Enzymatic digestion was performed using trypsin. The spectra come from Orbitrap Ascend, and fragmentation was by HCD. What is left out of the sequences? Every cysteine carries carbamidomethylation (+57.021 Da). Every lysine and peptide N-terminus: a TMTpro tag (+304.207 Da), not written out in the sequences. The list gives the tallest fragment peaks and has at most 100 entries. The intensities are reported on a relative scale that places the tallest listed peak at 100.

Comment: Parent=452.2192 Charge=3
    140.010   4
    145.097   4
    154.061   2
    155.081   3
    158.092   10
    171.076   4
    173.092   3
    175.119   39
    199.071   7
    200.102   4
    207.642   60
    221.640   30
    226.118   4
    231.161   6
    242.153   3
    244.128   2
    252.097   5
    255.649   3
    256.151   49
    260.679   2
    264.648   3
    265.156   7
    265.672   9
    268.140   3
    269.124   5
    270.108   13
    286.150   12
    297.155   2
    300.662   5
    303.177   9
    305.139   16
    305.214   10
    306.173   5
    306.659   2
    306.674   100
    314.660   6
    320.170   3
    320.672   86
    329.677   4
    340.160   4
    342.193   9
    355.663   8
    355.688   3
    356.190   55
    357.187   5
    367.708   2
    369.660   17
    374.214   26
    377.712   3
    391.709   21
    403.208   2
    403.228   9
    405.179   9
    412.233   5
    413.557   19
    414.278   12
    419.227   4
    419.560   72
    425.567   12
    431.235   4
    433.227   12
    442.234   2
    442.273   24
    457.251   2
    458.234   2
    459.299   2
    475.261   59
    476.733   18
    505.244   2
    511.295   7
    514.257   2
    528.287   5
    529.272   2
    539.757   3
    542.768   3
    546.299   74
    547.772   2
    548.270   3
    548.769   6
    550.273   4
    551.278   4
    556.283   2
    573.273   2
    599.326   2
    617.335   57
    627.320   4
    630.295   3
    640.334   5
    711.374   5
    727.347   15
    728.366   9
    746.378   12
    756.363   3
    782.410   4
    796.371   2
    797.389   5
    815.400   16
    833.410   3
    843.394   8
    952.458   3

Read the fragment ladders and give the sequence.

Precursor m/z = 452.2192, charge = 3+, neutral mass = 1353.636 Da.

y-ion series, C-terminus onward, starting at 19.018 (water plus a proton):
y1 175.119: +156.101 = R
y2 303.177: +128.058 = Q
y3 374.214: +71.037 = A
y4 475.261: +101.047 = T
y5 546.299: +71.038 = A
y6 617.335: +71.036 = A
y7 746.378: +129.043 = E
From the last y ion to the whole peptide (MH+): 608.27 = a stretch of undetermined residues

From these steps alone: [608.27]EAATAQR.

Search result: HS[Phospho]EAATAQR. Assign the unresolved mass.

[TMTpro]-HS[Phospho] weighs 608.264, for the gap of 608.27.
Calculated mass 1353.636 Da; observed 1353.636 Da.

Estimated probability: 99%
Fragment ions: 145.097 AT-CO internal, 155.081 AT-H2O internal, 158.092 y1-NH3, 173.092 AT internal, 175.119 y1, 200.102 AQ internal, 221.640 b1++, 226.118 AAT-H2O internal, 244.128 AAT internal, 256.151 b2-H3PO4++, 264.648 y5-H2O++, 286.150 y2-NH3, 303.177 y2, 305.139 b2++, 305.214 tag ion, 320.672 b3-H3PO4++, 356.190 b4-H3PO4++, 357.187 y3-NH3, 369.660 b3++, 374.214 y3, 391.709 b5-H3PO4++, 405.179 b4++, 414.278 a1, 419.560 parent-H3PO4+++, 442.234 b6-H3PO4++, 442.273 b1, 457.251 y4-H2O, 458.234 y4-NH3, 475.261 y4, 511.295 b2-H3PO4, 528.287 y5-H2O, 529.272 y5-NH3, 546.299 y5, 599.326 y6-H2O, 617.335 y6, 640.334 b3-H3PO4, 711.374 b4-H3PO4, 728.366 y7-H2O, 746.378 y7, 782.410 b5-H3PO4, 815.400 y8-H3PO4